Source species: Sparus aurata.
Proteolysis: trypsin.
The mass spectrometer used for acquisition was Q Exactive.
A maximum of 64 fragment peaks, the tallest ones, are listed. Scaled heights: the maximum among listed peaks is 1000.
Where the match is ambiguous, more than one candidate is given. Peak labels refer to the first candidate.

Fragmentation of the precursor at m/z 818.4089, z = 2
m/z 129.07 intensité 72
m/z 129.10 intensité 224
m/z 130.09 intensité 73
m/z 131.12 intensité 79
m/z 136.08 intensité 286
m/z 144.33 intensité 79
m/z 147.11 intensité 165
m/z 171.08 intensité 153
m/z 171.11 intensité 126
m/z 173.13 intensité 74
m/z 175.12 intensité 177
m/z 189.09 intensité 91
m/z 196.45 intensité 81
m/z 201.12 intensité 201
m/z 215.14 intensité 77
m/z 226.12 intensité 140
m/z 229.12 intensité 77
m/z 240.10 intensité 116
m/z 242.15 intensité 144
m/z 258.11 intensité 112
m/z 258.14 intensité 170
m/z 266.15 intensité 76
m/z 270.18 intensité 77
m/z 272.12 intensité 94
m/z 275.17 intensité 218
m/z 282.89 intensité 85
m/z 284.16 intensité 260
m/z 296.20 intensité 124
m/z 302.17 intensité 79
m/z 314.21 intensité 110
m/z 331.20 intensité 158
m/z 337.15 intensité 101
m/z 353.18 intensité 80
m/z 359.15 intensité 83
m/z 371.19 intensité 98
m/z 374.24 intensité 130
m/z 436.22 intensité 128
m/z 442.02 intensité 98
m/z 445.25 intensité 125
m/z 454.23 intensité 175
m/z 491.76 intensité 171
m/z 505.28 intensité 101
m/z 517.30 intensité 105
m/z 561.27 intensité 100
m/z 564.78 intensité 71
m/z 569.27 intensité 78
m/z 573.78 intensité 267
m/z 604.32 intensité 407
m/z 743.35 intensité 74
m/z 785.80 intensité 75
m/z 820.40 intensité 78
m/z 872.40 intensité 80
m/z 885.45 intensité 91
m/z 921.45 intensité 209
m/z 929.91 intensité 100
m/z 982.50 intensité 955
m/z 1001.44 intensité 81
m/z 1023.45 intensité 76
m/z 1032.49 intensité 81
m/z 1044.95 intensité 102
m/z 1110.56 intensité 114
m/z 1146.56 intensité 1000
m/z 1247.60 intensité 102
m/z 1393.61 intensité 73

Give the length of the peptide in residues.
It has 15 residues.

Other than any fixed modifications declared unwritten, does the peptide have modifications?
No modifications to list.

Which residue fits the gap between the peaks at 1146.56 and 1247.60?
The gap is 101.04, which matches threonine (T), residue mass 101.05.

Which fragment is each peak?
147.11 [y1 +K]; 275.17 [y2 +Q]; 517.30 [y4 +LE]; 820.40 [y7 +SSE]; 921.45 [y8 +T]; 1146.56 [y10 +PQ]; 573.78 [y10++]; 1247.60 [y11 +T]; 201.12 [b2 +LS]; 302.17 [b3 +T]; 129.10 [y1-H2O]; 130.09 [y1-NH3]; 258.14 [y2-NH3]; 1032.49 [y9-NH3]; 564.78 [y10-H2O++]; 284.16 [b3-H2O]; 371.19 [b4-H2O]; 173.13 [a2]

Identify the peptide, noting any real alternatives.
LSTSTPQTSSELEQK - 99%

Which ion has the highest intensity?
Assignment for m/z 1146.56: y10, i.e. the last 10 residues (PQTSSELEQK), charge 1+.

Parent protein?
Formin like 1 (FMNL1, A0A671Y8J1), residues 419 to 433.

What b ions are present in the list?
b2 and b3.

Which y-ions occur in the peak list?
y1, y2, y4, y7, y8, y10 and y11.